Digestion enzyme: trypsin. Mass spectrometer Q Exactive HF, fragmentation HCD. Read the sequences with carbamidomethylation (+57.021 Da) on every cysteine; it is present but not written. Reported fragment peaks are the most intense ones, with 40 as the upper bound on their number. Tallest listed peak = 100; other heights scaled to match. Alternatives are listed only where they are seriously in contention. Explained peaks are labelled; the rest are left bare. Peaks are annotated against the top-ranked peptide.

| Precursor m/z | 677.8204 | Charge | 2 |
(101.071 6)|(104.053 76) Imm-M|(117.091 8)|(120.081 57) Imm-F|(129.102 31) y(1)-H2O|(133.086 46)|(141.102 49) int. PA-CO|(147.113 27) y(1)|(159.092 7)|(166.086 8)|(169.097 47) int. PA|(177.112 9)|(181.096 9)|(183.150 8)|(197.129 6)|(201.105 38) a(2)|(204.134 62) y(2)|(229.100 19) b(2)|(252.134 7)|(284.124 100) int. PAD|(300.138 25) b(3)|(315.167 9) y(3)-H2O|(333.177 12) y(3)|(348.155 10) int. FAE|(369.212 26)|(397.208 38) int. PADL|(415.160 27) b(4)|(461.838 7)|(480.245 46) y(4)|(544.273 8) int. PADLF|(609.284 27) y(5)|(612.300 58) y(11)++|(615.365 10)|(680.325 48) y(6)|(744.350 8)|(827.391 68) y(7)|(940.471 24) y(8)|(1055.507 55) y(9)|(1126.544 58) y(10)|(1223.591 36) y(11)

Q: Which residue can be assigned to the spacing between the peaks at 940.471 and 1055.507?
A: Delta = 115.036; match: aspartate (D) (residue mass 115.027).

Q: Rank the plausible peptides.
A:
1) MPADLFAEFEGK	almost certain, 99%

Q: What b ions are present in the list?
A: b2, b3 and b4.